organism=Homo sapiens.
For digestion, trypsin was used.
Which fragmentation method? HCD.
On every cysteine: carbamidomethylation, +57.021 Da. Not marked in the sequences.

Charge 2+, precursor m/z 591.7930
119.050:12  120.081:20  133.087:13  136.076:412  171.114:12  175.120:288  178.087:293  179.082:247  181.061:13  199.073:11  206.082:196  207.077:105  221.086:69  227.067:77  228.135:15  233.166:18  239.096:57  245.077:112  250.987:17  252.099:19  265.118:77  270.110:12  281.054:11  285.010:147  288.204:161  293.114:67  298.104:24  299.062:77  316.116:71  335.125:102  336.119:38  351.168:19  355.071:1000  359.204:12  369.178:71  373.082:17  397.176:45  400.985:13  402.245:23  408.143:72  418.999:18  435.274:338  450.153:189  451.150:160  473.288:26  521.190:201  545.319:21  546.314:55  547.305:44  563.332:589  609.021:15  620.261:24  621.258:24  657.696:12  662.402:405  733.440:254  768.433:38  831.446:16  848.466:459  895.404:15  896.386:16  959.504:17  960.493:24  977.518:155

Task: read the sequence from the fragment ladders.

The precursor is at m/z 591.7930, its charge is 2+, and its neutral mass is 1181.571 Da.

The y series goes from the C-terminus, and its starting value is water plus a proton (19.018):
y1 175.120: +156.102 = R
y2 288.204: +113.084 = L/I
y3 435.274: +147.070 = F
y4 563.332: +128.058 = Q
y5 662.402: +99.070 = V
y6 733.440: +71.038 = A
y7 848.466: +115.026 = D
y8 977.518: +129.052 = E
Delta (MH+ - last y): 205.06 = Y with the terminal +42.01

Start at 1.007 (a proton) and follow the b series from the N-terminus:
b1 206.082: +205.075 = Y with the terminal +42.01
b2 335.125: +129.043 = E
b3 450.153: +115.028 = D
b4 521.190: +71.037 = A
b5 620.261: +99.071 = V

Record: peptide [Acetyl]-YEDAVQFIR, matched; mass 1181.572 Da, calculated. Note that the steps do not separate L from I.

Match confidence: confident, 99%
Fragment annotation:
y(1)	175.12
y(2)	288.20
y(3)	435.27
y(4)	563.33
y(5)	662.40
y(6)	733.44
y(7)	848.47
y(8)	977.52
b(1)	206.08
b(2)	335.13
b(3)	450.15
b(4)	521.19
b(5)	620.26
y(4)-H2O	545.32
y(7)-NH3	831.45
y(8)-H2O	959.50
a(1)	178.09
internal AV	171.11
internal ED-H2O	227.07
internal VQ	228.14
internal ED	245.08
internal EDA-H2O	298.10
internal EDA	316.12
Imm-F	120.08
Imm-Y	136.08